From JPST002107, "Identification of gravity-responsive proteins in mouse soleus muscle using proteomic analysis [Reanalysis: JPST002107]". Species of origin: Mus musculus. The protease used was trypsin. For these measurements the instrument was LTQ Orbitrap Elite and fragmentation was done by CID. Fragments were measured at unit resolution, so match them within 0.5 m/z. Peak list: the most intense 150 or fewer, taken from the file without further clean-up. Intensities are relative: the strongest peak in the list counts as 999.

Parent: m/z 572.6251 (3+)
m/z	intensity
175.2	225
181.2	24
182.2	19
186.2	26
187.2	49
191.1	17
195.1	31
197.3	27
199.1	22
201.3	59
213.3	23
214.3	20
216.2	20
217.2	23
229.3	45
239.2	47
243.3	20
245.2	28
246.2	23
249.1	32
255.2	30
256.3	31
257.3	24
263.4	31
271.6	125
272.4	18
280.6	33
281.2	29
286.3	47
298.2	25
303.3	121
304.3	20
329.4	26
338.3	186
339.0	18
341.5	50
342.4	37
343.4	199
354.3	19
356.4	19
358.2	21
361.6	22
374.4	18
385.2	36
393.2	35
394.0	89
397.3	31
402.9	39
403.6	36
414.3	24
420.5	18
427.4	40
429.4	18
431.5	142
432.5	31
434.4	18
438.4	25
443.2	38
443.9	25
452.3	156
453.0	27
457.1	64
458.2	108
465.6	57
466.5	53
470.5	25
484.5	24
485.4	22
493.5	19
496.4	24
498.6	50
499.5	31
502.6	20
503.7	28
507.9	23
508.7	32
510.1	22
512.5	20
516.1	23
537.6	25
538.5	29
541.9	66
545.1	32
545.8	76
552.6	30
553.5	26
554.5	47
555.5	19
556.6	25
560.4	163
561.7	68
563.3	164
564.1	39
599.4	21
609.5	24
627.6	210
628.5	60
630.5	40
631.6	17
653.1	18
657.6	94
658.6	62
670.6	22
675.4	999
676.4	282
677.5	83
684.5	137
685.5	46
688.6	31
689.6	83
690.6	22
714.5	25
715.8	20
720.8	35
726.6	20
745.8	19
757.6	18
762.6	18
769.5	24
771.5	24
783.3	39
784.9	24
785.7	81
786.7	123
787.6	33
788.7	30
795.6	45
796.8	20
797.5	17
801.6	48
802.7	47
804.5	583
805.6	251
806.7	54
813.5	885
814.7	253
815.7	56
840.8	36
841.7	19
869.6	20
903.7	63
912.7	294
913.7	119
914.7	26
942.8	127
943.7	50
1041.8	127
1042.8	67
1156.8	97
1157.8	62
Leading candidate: VRELEGEVEN(deam)EQKR
Confidence in the match: 0.90
Could also be: VRELEGEVENEQ(deam)KR [0.10]
Modified residues: deamidation on N10 | Elemental formula: C70H118N22O28 | Bond coverage: 10 of 13 | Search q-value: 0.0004
Fragment annotation under the best match: 675.4 y5, 813.5 b7, 804.5 y6, 912.7 b8, 676.4 y5 13C, 805.6 y6 13C, 175.2 y1, 627.6 b5, 338.3 y5^2, 560.4 y4, 452.3 y7^2, 431.5 y3, 684.5 b6, 303.3 y2, 913.7 b8 13C, 657.6 y11-H2O^2, 628.5 b5 13C, 685.5 b6 13C, 432.5 y3 13C, 256.3 b2